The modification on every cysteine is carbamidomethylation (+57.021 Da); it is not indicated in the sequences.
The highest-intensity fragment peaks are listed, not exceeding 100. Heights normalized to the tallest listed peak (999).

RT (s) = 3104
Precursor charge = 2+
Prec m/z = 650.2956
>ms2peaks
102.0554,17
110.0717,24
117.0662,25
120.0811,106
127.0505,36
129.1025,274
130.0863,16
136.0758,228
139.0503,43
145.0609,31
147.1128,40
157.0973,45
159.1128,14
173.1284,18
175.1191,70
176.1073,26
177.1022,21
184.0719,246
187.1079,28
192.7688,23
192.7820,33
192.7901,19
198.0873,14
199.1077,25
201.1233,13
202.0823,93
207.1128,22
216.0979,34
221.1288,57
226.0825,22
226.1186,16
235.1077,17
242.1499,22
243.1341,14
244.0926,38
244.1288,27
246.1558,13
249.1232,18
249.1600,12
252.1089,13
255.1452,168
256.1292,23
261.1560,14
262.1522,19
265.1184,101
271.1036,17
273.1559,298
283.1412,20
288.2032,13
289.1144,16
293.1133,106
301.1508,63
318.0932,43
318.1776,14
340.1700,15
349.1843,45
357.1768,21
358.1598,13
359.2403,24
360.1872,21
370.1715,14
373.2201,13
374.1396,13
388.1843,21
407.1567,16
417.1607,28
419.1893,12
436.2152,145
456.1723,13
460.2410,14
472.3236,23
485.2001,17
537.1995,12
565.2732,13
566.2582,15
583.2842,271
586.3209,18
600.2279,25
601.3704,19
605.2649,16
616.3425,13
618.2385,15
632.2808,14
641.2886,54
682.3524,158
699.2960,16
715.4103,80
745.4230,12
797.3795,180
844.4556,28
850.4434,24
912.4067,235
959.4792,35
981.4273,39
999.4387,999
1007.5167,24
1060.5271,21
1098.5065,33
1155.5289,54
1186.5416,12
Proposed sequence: GSGVSDDVFSSSR, 99%
Modified residues: none
Formula: C52H82N16O23
Monoisotopic mass: 1298.5739 Da
Error: +2.1 ppm
Cleavages seen: 11 of 12
Protein match: Desmoplakin (DSP, P15924)
Position in protein: 2574-2586
Species: Homo sapiens
Precursor neutral mass: 1298.577 Da
Annotated peaks: 999.44 is y9 | 273.16 is a4 | 129.10 is int. GV-CO | 583.28 is y5 | 184.07 is b3-H2O | 912.41 is y8 | 797.38 is y7 | 682.35 is y6 | 436.22 is y4 | 120.08 is imm(F) | 202.08 is b3 | 175.12 is y1 | 301.15 is b4 | 1155.53 is y11 | 641.29 is precursor-H2O^2+ | 157.10 is int. GV | 349.18 is y3 | 318.09 is int. SDD | 981.43 is y9-H2O | 127.05 is b2-H2O | 1098.51 is y10 | 145.06 is b2 | 187.11 is int. VS | 417.16 is int. VSDD | 244.13 is int. SGV | 117.07 is a2 | 600.23 is b7-H2O | 207.11 is int. FS-CO | 360.19 is a5 | 388.18 is b5 | 283.14 is b4-H2O | 262.15 is y2 | 235.11 is int. FS | 485.20 is b6-H2O | 226.12 is int. SGV-H2O | 699.30 is b8-H2O | 566.26 is y5-NH3 | 618.24 is b7 | 159.11 is int. VS-CO | 370.17 is b5-H2O | 565.27 is y5-H2O | 419.19 is y4-NH3

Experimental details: Species sampled: Homo sapiens. The sample: material: saliva; clinical group: healthy; fraction: 8. How were the ions fragmented? By HCD.